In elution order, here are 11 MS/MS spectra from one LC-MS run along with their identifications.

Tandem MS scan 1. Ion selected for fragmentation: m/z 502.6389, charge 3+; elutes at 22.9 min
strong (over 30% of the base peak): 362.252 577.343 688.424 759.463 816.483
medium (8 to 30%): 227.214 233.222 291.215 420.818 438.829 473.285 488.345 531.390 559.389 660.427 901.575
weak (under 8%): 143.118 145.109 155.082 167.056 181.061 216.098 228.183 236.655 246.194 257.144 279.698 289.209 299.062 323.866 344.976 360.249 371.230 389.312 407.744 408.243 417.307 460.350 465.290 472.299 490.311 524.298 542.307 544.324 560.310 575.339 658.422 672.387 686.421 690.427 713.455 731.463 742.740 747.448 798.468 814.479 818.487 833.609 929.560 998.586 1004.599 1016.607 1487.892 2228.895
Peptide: (itraq4)-K(itraq4)AAEAGISQAK(itraq4), 99%
Monoisotopic mass: 1504.8939 Da | Error: +0.7 ppm | From protein: ATP synthase epsilon chain (atpC, Q5F4Y9)
Fragment assignments: 145.109 = tag ion | 216.098 = int(SQ) | 291.215 = y1 | 362.252 = y2 | 371.230 = b5-H2O^2+ | 389.312 = a1 | 417.307 = b1 | 460.350 = a2 | 465.290 = b7^2+ | 472.299 = y3-H2O | 473.285 = y3-NH3 | 488.345 = b2 | 490.311 = y3 | 531.390 = a3 | 577.343 = y4 | 660.427 = a4 | 688.424 = b4 | 690.427 = y5 | 731.463 = a5 | 747.448 = y6 | 759.463 = b5 | 798.468 = b6-H2O | 816.483 = b6 | 818.487 = y7 | 901.575 = a7 | 929.560 = b7 | 998.586 = b8-H2O | 1016.607 = b8

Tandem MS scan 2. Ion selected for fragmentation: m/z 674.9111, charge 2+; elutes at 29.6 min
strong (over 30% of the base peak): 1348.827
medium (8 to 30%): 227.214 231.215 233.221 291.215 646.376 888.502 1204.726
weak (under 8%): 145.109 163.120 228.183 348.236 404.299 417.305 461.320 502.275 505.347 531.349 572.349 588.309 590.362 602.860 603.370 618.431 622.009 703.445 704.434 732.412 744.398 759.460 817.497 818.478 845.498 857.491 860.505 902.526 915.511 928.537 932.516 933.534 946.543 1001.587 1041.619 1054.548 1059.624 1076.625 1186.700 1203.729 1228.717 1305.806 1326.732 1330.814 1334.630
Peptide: (itraq4)-K(itraq4)NDLELGK(itraq4), 99%
Monoisotopic mass: 1347.8087 Da | Error: -0.8 ppm | From protein: Phosphoglycerate kinase (pgk, Q5F5K5)
Fragment assignments: 145.109 = tag ion | 291.215 = y1 | 348.236 = y2 | 417.305 = b1 | 461.320 = y3 | 531.349 = b2 | 572.349 = y4-H2O | 590.362 = y4 | 646.376 = b3 | 703.445 = y5 | 759.460 = b4 | 818.478 = y6 | 860.505 = a5 | 888.502 = b5 | 932.516 = y7 | 1001.587 = b6
Likely co-fragmented peptide: (itraq4)-K(itraq4)GEEITIK(itraq4) [z=2] - 404.299 = y2 | 505.347 = y3 | 603.370 = b3 | 618.431 = y4 | 732.412 = b4 | 845.498 = b5 | 933.534 = y7 | 946.543 = b6 | 1059.624 = b7

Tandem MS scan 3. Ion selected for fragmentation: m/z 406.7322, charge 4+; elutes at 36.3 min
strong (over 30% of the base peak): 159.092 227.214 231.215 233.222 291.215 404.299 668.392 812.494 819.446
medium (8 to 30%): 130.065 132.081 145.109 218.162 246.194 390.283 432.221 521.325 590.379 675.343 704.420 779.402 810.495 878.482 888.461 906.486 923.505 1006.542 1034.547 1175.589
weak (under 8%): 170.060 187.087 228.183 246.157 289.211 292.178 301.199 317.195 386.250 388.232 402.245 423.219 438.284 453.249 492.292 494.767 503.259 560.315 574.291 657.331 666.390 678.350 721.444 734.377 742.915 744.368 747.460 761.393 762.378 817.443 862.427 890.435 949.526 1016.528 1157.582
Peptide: (itraq4)-TADK(itraq4)DSQWLK(itraq4), 99%
Monoisotopic mass: 1622.8993 Da | Error: +0.2 ppm | From protein: Lipoprotein (gna1946, Q9K360)
Fragment assignments: 145.109 = tag ion | 159.092 = imm. W | 218.162 = a1 | 246.157 = b1 | 291.215 = y1 | 317.195 = b2 | 388.232 = int(DK(itraq4)) | 404.299 = y2 | 432.221 = b3 | 503.259 = int(DK(itraq4)D) | 590.379 = y3 | 704.420 = b4 | 819.446 = b5 | 878.482 = a6 | 888.461 = b6-H2O | 906.486 = b6 | 1006.542 = a7 | 1016.528 = b7-H2O | 1034.547 = b7

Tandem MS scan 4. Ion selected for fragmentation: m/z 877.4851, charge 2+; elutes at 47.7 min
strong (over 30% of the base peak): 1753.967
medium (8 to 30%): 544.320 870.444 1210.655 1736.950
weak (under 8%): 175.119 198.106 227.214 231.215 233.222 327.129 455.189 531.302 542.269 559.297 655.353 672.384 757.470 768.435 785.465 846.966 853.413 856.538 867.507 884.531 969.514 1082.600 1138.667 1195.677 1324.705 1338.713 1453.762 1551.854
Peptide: (itraq4)-REELLVPNDQLQR, 99%
Monoisotopic mass: 1752.9604 Da | Error: -2.7 ppm
Fragment assignments: 175.119 = y1 | 327.129 = int(PND) | 455.189 = int(PNDQ) | 531.302 = a3 | 542.269 = b3-NH3 | 544.320 = y4 | 559.297 = b3 | 655.353 = b4-NH3 | 672.384 = b4 | 757.470 = a5 | 768.435 = b5-NH3 | 785.465 = b5 | 853.413 = y7-NH3 | 856.538 = a6 | 867.507 = b6-NH3 | 870.444 = y7 | 884.531 = b6 | 969.514 = y8 | 1082.600 = y9 | 1195.677 = y10 | 1210.655 = b9 | 1338.713 = b10 | 1453.762 = y12 | 1753.967 = p

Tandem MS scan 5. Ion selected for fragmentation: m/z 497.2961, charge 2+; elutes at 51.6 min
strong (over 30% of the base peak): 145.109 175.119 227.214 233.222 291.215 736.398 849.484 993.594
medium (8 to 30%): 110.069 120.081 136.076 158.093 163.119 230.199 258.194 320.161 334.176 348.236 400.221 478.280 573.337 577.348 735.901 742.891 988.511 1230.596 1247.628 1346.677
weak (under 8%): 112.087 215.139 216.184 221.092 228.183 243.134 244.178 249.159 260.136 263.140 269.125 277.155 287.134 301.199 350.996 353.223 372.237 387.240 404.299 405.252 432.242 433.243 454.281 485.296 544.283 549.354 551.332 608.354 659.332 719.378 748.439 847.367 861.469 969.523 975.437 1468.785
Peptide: (itraq4)-IYGVLER, 99%
Monoisotopic mass: 992.5777 Da | Error: -0.0 ppm | From protein: Small ribosomal subunit protein uS4 (rpsD, Q5F5V1)
Fragment assignments: 112.087 = imm. R-NH3 | 136.076 = imm. Y | 145.109 = tag ion | 158.093 = y1-NH3 | 175.119 = y1 | 230.199 = a1 | 258.194 = b1 | 287.134 = y2-NH3 | 320.161 = int(YGV) | 400.221 = y3-NH3 | 433.243 = int(YGVL) | 478.280 = b3 | 549.354 = a4 | 573.337 = y5 | 577.348 = b4 | 719.378 = y6-NH3 | 736.398 = y6

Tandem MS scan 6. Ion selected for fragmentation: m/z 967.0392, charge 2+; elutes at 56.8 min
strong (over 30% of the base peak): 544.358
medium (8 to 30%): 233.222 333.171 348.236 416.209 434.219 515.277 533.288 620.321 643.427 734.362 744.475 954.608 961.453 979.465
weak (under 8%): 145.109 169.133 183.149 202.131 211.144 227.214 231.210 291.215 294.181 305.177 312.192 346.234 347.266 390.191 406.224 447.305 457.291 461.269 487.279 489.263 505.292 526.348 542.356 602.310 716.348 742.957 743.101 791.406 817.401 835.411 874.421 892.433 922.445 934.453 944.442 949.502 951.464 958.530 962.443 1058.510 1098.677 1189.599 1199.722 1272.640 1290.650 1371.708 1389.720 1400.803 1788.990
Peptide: (itraq4)-GMTVSNTGSPITVPVGK(itraq4), 99%
Monoisotopic mass: 1932.0594 Da | Error: +2.3 ppm | From protein: ATP synthase subunit beta (atpD, Q5F4Z0)
Fragment assignments: 145.109 = tag ion | 183.149 = int(PI-CO) | 202.131 = b1 | 211.144 = int(PI) | 291.215 = y1 | 294.181 = int(PIT-H2O) | 305.177 = a2 | 312.192 = int(PIT) | 333.171 = b2 | 348.236 = y2 | 406.224 = a3 | 416.209 = b3-H2O | 434.219 = b3 | 447.305 = y3 | 505.292 = a4 | 515.277 = b4-H2O | 526.348 = y4-H2O | 533.288 = b4 | 544.358 = y4 | 602.310 = b5-H2O | 620.321 = b5 | 643.427 = y5 | 716.348 = b6-H2O | 734.362 = b6 | 744.475 = y6 | 817.401 = b7-H2O | 835.411 = b7 | 874.421 = b8-H2O | 892.433 = b8 | 951.464 = a9 | 954.608 = y8 | 958.530 = p-NH3^2+ | 961.453 = b9-H2O | 962.443 = b9-NH3 | 979.465 = b9 | 1058.510 = b10-H2O | 1189.599 = b11 | 1199.722 = y11 | 1272.640 = b12-H2O | 1290.650 = b12 | 1371.708 = b13-H2O | 1389.720 = b13

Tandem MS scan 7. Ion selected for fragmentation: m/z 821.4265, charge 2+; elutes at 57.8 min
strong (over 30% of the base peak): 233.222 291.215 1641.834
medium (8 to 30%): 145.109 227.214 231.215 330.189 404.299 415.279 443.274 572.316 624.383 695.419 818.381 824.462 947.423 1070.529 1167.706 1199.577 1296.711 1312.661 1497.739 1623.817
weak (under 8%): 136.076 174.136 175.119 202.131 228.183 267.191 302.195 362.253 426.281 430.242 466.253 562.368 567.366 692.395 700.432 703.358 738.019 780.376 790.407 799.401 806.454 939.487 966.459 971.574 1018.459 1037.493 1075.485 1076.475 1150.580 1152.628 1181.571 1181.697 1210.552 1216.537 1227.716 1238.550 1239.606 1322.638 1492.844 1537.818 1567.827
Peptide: (itraq4)-GQLEMDEAGYLK(itraq4), 99%
Monoisotopic mass: 1640.8323 Da | Error: +3.7 ppm | From protein: Thioredoxin reductase (trxB, A0A1D3HW00)
Fragment assignments: 136.076 = imm. Y | 145.109 = tag ion | 174.136 = a1 | 202.131 = b1 | 291.215 = y1 | 302.195 = a2 | 330.189 = b2 | 404.299 = y2 | 415.279 = a3 | 443.274 = b3 | 567.366 = y3 | 572.316 = b4 | 624.383 = y4 | 695.419 = y5 | 703.358 = b5 | 806.454 = y6-H2O | 818.381 = b6 | 824.462 = y6 | 939.487 = y7 | 947.423 = b7 | 1018.459 = b8 | 1070.529 = y8 | 1075.485 = b9 | 1181.571 = y9-H2O | 1199.577 = y9 | 1210.552 = a10 | 1238.550 = b10 | 1312.661 = y10 | 1641.834 = p

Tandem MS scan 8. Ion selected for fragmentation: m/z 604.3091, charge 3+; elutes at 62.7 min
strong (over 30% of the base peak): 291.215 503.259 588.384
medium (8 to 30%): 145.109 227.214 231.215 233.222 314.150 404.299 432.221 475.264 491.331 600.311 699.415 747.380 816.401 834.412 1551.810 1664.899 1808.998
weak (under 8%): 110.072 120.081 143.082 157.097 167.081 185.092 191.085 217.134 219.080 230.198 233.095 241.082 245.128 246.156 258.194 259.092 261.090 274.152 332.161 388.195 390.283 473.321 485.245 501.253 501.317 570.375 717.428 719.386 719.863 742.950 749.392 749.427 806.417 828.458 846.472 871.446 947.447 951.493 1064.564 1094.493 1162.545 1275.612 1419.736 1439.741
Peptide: (itraq4)-ETGAPFSMEEPSLK(itraq4), 99%
Monoisotopic mass: 1809.9062 Da | Error: -0.4 ppm | From protein: Alanine--tRNA ligase (alaS, Q5F7C4)
Fragment assignments: 120.081 = imm. F | 145.109 = tag ion | 157.097 = int(PS-CO) | 167.081 = int(PS-H2O) | 185.092 = int(PS) | 191.085 = int(SM-CO) | 217.134 = int(PF-CO) | 219.080 = int(SM) | 233.095 = int(ME-CO) | 241.082 = int(EE-H2O) | 245.128 = int(PF) | 246.156 = a1 | 259.092 = int(EE) | 261.090 = int(ME) | 274.152 = b1 | 291.215 = y1 | 314.150 = int(PFS-H2O) | 332.161 = int(PFS) | 404.299 = y2 | 432.221 = b3 | 473.321 = y3-H2O | 475.264 = a4 | 485.245 = b4-H2O | 491.331 = y3 | 503.259 = b4 | 570.375 = y4-H2O | 588.384 = y4 | 600.311 = b5 | 699.415 = y5-H2O | 717.428 = y5 | 719.386 = a6 | 747.380 = b6 | 806.417 = a7 | 816.401 = b7-H2O | 828.458 = y6-H2O | 834.412 = b7 | 846.472 = y6 | 947.447 = b8-H2O | 1094.493 = b9

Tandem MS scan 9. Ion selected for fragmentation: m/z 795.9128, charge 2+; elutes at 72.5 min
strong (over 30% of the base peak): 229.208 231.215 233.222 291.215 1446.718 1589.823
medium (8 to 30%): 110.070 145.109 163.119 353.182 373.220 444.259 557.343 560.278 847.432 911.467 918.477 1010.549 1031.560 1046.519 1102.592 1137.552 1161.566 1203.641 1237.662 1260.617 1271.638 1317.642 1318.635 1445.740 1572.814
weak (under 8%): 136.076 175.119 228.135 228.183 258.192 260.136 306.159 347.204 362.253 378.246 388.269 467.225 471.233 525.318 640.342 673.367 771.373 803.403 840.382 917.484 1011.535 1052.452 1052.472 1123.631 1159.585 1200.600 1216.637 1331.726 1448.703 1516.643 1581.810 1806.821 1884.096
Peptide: (itraq4)-DQTALAGEIIEMR, 90%
Monoisotopic mass: 1589.8205 Da | Error: -5.9 ppm
Fragment assignments: 145.109 = tag ion | 175.119 = y1 | 260.136 = b1 | 306.159 = y2 | 471.233 = b3-H2O | 560.278 = b4 | 673.367 = b5 | 847.432 = y7 | 918.477 = y8 | 1031.560 = y9 | 1102.592 = y10 | 1203.641 = y11

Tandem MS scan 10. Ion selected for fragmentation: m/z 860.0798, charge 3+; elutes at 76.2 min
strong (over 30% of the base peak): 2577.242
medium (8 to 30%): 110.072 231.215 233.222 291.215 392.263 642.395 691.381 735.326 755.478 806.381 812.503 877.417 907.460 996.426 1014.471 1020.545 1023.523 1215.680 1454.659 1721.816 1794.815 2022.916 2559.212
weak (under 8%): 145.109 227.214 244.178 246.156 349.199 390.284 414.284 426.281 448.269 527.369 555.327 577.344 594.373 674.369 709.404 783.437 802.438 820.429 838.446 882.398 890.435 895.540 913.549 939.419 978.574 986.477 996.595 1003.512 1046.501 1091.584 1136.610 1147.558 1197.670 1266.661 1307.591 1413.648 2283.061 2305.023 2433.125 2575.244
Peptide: (itraq4)-ESTSGEFGGLGM(ox)EIGQEDGFVK(itraq4), 99%
Monoisotopic mass: 2577.2148 Da | Error: +1.1 ppm
Fragment assignments: 145.109 = tag ion | 246.156 = a1 | 291.215 = y1 | 390.284 = y2 | 577.344 = y4-NH3 | 594.373 = y4 | 709.404 = y5 | 735.326 = b6 | 820.429 = y6-H2O | 838.446 = y6 | 882.398 = b7 | 939.419 = b8 | 1023.523 = y8 | 1136.610 = y9
Likely co-fragmented peptide: (itraq4)-VIGIDLGTTNSC(cam)LAISENGQTK(itraq4) [z=3] - 392.263 = y2 | 414.284 = b3 | 527.369 = b4 | 642.395 = b5 | 755.478 = b6 | 812.503 = b7 | 907.460 = y7 | 913.549 = b8 | 1020.545 = y8 | 1091.584 = y9 | 1215.680 = b11

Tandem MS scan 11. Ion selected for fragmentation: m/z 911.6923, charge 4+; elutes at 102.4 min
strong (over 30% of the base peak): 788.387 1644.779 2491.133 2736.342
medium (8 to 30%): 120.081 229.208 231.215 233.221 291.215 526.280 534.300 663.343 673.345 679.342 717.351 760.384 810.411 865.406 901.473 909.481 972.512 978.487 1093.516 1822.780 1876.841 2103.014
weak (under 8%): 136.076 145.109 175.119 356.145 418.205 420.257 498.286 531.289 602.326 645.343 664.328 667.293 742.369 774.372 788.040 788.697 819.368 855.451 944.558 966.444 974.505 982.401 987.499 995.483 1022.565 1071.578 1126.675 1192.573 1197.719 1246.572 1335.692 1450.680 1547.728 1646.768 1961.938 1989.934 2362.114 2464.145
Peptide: (itraq4)-SFFFSIGDNTNNHHNIIGSDEMLVFENEK(itraq4), 99%
Monoisotopic mass: 3642.7293 Da | Error: +3.0 ppm | From protein: DNA-binding protein (E8M63_04575, A0A1D3ENE8)
Fragment assignments: 120.081 = imm. F | 145.109 = tag ion | 291.215 = y1 | 420.257 = y2 | 498.286 = a3 | 526.280 = b3 | 534.300 = y3 | 663.343 = y4 | 673.345 = b4 | 742.369 = b5-H2O | 760.384 = b5 | 788.040 = b20^3+ | 810.411 = y5 | 855.451 = b6-H2O | 909.481 = y6 | 1022.565 = y7 | 1192.573 = y19^2+ | 1876.841 = b15 | 1961.938 = a16 | 1989.934 = b16 | 2103.014 = b17 | 2362.114 = b20 | 2491.133 = b21

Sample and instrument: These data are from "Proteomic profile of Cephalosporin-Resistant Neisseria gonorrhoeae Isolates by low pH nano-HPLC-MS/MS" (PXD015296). Species: Neisseria gonorrhoeae. Conditions of this sample: material: cells; medium: GC agar; time: 20 h growth; extract: whole-cell lysate, tryptic peptides; itraq channels: reference strain ATCC 49226 (114) and three cephalosporin-resistant clinical isolates (115, 116, 117). Enzymatic digestion was performed using trypsin. Acquisition instrument: Q Exactive.